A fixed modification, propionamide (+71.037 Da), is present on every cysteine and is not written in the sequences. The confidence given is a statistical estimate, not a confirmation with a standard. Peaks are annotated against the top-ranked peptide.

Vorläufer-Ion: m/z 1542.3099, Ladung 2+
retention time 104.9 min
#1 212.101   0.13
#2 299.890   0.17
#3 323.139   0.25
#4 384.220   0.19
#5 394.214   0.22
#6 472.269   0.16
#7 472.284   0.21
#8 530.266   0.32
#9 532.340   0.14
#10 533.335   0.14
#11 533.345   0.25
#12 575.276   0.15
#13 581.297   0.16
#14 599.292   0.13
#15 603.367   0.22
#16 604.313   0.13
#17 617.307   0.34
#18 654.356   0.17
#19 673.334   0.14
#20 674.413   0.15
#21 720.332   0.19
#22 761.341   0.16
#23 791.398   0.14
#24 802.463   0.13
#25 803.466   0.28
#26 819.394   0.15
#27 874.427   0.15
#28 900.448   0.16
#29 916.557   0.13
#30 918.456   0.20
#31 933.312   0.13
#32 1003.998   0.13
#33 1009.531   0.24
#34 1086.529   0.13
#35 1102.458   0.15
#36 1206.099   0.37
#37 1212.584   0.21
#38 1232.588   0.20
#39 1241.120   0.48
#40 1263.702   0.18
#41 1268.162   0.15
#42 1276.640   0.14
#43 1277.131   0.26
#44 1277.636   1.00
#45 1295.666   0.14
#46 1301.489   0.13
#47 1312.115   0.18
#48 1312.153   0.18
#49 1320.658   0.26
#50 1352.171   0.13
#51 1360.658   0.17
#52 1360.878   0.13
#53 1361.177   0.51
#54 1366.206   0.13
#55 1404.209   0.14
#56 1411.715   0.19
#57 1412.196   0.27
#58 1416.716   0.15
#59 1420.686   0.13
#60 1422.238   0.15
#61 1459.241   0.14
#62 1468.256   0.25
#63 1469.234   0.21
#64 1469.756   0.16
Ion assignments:
617.31: b6
530.27: b5
603.37: y6
1232.59: b12
918.46: b9
1263.70: y12
900.45: b9-H2O
1416.72: b14
674.41: y7
532.34: y5
599.29: b6-H2O
1086.53: b11-NH3
802.46: y8
Plausible peptides:
- VPSM[Oxidation]VSTSLNAEALQYLQGYLQAASVTLL [0.90]
PTMs: oxidation on M4
Elemental formula: C137H223N33O45S
Monoisotopic mass: 3082.5897 Da
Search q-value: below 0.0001
From protein: Exportin-2 (CSE1L, P55060)
Taxon: Homo sapiens
Neutral mass: 3082.605 Da

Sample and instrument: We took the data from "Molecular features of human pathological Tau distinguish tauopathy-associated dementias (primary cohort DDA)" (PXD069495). The sample was sourced from Homo sapiens. Cleavage enzyme: trypsin. Mass spectrometer used: timsTOF Pro.